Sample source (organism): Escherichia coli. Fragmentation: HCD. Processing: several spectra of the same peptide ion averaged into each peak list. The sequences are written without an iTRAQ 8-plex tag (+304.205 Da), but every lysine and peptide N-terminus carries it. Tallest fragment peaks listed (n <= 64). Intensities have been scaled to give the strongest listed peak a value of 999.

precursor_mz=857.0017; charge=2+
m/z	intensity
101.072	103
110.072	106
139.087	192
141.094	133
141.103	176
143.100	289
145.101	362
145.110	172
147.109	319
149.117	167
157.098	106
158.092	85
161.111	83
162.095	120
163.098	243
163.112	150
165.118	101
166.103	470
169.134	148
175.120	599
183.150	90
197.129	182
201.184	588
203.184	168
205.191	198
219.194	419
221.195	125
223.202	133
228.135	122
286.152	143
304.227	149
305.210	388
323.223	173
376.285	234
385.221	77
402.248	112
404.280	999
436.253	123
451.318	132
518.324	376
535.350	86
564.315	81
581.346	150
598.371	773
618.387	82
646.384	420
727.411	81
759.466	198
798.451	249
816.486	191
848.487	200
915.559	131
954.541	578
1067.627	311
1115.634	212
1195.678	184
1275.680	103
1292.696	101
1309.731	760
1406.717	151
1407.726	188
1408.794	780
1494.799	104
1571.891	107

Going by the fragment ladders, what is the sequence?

For the precursor at m/z 857.0017 in charge state 2+, the neutral mass is 1711.989 Da.

The y ions, taken from the C-terminus, build up from water plus a proton (19.018):
y1 175.120: +156.102 = R
y3 402.248: +227.128 = possibly A + R, or L/I + N, or Q + V
y5 598.371: +196.123 = possibly P + V
y6 727.411: +129.040 = E
y7 798.451: +71.040 = A
y? 954.541: +156.090 = possibly R, or G + V
y? 1067.627: +113.086 = L/I
y? 1195.678: +128.051 = Q
y? 1309.731: +114.053 = N
From the final y ion to the whole peptide (MH+): 403.27 = V with the terminal +304.21

In the b series, reading runs from the N-terminus and begins at a proton (1.007):
b1 404.280: +403.273 = V with the terminal +304.21
b2 518.324: +114.044 = N
b3 646.384: +128.060 = Q
b4 759.466: +113.082 = L/I
b5 816.486: +57.020 = G
b6 915.559: +99.073 = V
b8 1115.634: +200.075 = possibly A + E, or C + P

From these steps alone: VNQLGVAE[196.123 Da][227.128 Da]R. Any L could be I.

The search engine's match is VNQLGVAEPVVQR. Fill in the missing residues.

- PV: calculated 196.121, observed 196.123
- VQ: calculated 227.127, observed 227.128
Calculated mass 1711.989 Da; observed 1711.989 Da.

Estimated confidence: very high, 99%
Matched peaks:
y1	175.120
y3	402.248
y5	598.371
y6	727.411
y7	798.451
y9	954.541
y10	1067.627
y11	1195.678
y12	1309.731
b1	404.280
b2	518.324
b3	646.384
b4	759.466
b5	816.486
b6	915.559
b8	1115.634
y1-NH3	158.092
y2-NH3	286.152
y3-NH3	385.221
y5-NH3	581.346
y12-NH3	1292.696
a1	376.285
a3	618.387
p-NH3^2	848.487
GV internal	157.098
PV-CO internal	169.134
PV internal	197.129
VQ internal	228.135
immonium Q	101.072
intact tag	305.210